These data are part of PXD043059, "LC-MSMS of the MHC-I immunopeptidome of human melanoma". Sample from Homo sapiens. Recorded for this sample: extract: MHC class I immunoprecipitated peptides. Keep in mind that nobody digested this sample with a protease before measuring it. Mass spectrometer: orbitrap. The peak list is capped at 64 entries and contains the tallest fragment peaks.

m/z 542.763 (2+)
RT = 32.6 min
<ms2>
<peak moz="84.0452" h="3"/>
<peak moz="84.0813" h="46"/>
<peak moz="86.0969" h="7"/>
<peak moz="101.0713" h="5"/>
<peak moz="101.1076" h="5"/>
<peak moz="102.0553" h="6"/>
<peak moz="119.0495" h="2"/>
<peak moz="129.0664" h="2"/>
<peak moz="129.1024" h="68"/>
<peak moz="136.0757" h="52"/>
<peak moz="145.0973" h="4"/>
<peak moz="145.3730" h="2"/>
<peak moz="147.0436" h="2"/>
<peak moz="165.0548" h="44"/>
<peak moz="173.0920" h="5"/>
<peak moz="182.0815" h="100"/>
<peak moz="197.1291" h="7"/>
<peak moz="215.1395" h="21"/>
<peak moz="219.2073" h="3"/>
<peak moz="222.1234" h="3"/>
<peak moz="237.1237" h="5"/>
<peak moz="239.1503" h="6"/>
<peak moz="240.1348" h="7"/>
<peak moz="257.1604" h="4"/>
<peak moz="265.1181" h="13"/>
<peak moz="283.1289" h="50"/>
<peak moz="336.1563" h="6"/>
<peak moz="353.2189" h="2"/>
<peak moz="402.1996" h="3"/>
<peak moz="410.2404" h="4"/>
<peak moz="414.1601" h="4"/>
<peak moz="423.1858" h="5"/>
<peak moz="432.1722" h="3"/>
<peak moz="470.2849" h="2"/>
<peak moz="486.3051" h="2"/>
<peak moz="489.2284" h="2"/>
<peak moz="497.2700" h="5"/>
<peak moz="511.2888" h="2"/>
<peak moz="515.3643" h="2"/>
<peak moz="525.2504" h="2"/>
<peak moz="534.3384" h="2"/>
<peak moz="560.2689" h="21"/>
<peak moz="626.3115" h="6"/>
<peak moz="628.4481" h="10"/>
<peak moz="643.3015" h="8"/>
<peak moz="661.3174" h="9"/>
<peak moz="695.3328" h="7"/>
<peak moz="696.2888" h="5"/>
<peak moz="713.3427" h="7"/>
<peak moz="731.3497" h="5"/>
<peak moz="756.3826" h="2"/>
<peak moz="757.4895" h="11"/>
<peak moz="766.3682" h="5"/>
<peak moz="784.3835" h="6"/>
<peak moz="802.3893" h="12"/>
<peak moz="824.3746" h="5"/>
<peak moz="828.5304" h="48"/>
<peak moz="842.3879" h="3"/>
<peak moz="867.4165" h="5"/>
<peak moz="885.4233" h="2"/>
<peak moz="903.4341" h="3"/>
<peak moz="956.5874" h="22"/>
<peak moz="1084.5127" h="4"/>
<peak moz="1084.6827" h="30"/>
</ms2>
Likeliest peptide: EIKGSESATY (0.90)
Modified residues: none | Chemical formula: C46H73N11O19 | Intensity explained: 52% | Backbone bonds with an ion: 4 of 9 | From protein: La-related protein 1 (LARP1, Q6PKG0) | Position in protein: 287-296
Peaks accounted for:
mz,ion
182.0815,y(1)
283.1289,y(2)
842.3879,y(8)
731.3497,b(7)
802.3893,b(8)
903.4341,b(9)
265.1181,y(2)-18
336.1563,y(3)-18
423.1858,y(4)-18
696.2888,y(7)-18
824.3746,y(8)-18
353.2189,b(3)-18
410.2404,b(4)-18
497.2700,b(5)-18
626.3115,b(6)-18
713.3427,b(7)-18
784.3835,b(8)-18
885.4233,b(9)-18
102.0553,a(1)
215.1395,a(2)
1084.5127,p
145.0973,int AT-28
173.0920,int AT
402.1996,int KGSE
84.0452,Imm-E-18
84.0813,Imm-K-17
86.0969,Imm-L/I
101.1076,Imm-K
136.0757,Imm-Y
Likely interfering peptide: KQAEIVKRL, charge 2, m/z 542.85; its peaks: b(2) 257.1604, y(4) 515.3643, y(5) 628.4481, y(6) 757.4895, y(7) 828.5304, y(8) 956.5874